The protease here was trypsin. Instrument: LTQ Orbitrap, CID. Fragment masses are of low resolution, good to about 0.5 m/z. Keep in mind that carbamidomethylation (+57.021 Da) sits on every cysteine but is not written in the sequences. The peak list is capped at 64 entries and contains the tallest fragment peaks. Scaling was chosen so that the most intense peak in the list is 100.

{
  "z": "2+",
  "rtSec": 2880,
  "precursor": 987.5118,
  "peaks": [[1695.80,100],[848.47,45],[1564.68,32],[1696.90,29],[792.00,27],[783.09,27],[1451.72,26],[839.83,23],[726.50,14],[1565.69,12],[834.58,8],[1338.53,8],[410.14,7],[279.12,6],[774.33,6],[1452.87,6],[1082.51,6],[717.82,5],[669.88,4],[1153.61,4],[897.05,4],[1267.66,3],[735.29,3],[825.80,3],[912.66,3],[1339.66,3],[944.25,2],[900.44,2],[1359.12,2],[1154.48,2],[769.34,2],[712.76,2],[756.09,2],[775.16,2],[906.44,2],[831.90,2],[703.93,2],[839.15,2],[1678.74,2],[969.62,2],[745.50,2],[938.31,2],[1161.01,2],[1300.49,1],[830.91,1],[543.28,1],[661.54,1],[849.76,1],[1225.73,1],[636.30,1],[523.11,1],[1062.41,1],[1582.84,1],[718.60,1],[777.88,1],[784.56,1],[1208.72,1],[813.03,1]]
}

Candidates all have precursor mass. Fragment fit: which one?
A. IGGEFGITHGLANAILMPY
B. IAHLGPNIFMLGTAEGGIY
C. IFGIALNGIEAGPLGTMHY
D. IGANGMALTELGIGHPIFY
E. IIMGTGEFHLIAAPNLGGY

Answer: A

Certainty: almost certain, 99%
Marked peaks:
b17 1695.80
b17++ 848.47
b16 1564.68
b17 isotope 1696.90
b16++ 783.09
b15 1451.72
b17-NH3++ or b17-H2O++ 839.83
b15++ 726.50
b16 isotope 1565.69
b14 1338.53
y3 410.14
y2 279.12
b11 1082.51
b14++ 669.88
b12 1153.61
b18++ 897.05
b13 1267.66
b14 isotope 1339.66
b12 isotope 1154.48
y5 636.30